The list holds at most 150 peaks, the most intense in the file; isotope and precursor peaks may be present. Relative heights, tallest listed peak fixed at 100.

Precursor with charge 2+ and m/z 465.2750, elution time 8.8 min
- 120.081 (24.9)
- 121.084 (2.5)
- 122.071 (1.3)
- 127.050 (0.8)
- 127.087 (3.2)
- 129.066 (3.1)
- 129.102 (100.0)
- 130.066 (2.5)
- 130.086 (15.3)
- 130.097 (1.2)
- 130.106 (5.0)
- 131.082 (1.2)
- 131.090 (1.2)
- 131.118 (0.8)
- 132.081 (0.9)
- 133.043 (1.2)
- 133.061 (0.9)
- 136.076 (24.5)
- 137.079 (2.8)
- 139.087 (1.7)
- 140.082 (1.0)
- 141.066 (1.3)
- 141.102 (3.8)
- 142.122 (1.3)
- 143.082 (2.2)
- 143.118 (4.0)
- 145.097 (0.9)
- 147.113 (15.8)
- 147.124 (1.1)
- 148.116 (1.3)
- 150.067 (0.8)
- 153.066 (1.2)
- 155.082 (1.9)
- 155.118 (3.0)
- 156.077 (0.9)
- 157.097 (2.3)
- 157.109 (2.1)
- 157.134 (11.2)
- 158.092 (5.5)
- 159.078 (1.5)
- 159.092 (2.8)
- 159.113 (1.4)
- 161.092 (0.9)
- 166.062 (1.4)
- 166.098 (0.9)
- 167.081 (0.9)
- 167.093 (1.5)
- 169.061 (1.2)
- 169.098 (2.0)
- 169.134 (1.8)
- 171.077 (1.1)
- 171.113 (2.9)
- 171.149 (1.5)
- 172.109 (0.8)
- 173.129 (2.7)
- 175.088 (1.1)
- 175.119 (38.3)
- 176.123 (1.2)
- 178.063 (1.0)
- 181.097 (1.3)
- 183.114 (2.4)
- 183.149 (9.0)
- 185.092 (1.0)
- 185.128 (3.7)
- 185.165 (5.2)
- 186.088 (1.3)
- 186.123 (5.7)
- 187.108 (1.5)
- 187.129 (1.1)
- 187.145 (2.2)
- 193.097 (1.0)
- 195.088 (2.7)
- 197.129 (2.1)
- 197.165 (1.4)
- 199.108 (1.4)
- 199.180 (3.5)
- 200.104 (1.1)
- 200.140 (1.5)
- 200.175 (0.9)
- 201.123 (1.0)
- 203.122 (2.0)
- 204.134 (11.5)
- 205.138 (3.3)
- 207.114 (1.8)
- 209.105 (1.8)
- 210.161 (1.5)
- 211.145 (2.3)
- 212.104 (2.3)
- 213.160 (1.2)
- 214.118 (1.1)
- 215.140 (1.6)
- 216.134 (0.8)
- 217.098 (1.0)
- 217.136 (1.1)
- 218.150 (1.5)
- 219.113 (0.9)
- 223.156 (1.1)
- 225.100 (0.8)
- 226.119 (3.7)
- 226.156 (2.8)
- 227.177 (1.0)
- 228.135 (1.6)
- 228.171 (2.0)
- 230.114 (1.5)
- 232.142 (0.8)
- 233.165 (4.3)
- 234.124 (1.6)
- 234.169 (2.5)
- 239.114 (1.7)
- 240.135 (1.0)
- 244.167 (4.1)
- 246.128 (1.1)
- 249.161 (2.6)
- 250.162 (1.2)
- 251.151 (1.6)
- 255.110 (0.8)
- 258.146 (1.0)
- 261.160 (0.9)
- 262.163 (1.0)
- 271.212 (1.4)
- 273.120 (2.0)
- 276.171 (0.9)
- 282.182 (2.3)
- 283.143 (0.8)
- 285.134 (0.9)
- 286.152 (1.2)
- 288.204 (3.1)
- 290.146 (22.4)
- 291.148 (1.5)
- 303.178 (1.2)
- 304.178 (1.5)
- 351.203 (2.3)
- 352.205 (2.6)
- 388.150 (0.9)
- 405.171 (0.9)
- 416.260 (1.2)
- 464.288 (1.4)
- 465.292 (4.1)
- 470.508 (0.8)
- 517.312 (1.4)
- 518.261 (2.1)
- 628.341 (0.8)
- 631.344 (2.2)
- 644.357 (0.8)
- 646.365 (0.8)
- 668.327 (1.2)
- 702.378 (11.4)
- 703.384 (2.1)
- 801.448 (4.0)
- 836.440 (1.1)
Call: KVAIIDDR
Estimated confidence: firm, 98%
Alternative assignments: -
Precursor error: +1.4 ppm
Bonds covered: 7 of 7
Neutral mass: 928.535 Da
Order not fixed by the main ion series: none
Peaks accounted for: 175.119 [y1] | 290.146 [y2] | 405.171 [y3] | 518.261 [y4] | 631.344 [y5] | 702.378 [y6] | 801.448 [y7] | 228.171 [b2] | 157.109 [y1-H2O] | 158.092 [y1-NH3] | 273.120 [y2-NH3] | 388.150 [y3-NH3] | 210.161 [b2-H2O] | 211.145 [b2-NH3] | 282.182 [b3-NH3] | 200.175 [a2] | 271.212 [a3] | 176.123 [y1 isotope] | 291.148 [y2 isotope] | 703.384 [y6 isotope]

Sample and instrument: The sample: organism: wastewater treatment plant microbial community; extract: total protein, tryptic peptides. The proteins were cleaved with trypsin. For these measurements the instrument was Q Exactive Plus and fragmentation was done by HCD.